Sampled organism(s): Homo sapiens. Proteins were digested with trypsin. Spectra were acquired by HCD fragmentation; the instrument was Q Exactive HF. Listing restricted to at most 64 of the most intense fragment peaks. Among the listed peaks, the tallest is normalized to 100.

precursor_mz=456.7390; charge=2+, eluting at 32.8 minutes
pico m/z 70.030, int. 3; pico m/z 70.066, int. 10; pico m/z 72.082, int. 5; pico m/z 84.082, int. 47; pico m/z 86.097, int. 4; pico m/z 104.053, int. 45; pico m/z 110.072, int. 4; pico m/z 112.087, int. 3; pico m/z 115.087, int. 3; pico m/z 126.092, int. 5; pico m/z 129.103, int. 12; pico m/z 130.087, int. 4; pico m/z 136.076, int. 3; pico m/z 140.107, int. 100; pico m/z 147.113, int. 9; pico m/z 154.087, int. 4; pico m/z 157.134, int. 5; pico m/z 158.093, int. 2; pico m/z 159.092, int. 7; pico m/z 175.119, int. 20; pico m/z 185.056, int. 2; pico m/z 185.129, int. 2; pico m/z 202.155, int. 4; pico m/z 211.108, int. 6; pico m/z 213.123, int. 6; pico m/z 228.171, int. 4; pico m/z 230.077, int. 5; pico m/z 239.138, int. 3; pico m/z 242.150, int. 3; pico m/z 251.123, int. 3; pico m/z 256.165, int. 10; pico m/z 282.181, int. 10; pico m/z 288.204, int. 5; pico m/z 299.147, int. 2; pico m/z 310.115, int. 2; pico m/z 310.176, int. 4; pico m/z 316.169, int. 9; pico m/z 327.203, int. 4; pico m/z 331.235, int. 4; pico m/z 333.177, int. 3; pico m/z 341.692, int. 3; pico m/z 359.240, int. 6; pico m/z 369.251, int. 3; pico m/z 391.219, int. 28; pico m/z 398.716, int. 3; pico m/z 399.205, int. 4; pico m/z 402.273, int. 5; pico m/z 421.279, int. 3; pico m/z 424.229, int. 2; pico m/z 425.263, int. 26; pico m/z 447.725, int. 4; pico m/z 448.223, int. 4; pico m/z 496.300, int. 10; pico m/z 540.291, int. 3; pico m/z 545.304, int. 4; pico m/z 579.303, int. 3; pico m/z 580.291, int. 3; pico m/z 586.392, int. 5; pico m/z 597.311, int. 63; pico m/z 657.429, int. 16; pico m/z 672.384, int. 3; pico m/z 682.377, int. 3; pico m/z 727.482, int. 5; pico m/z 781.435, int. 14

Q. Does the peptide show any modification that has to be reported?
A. Yes: propionylation on K2.

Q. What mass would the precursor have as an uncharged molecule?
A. 911.463 Da = 2 × (m/z − 1.00728).

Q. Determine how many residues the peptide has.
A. The peptide is 7 residues long.

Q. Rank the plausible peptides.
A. MK(prop)GDHLR (fairly high)

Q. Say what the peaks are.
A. y5 (597.311), M immonium (104.053), y6++ (391.219), y3 (425.263), y1 (175.119), y6 (781.435), b2 (316.169), y2 (288.204), L/I immonium (86.097), p-NH3++ (448.223), H immonium (110.072), y4 (540.291), y5-H2O (579.303), R-NH3 immonium (112.087), y5-NH3 (580.291), y1-NH3 (158.093), internal GDH (310.115)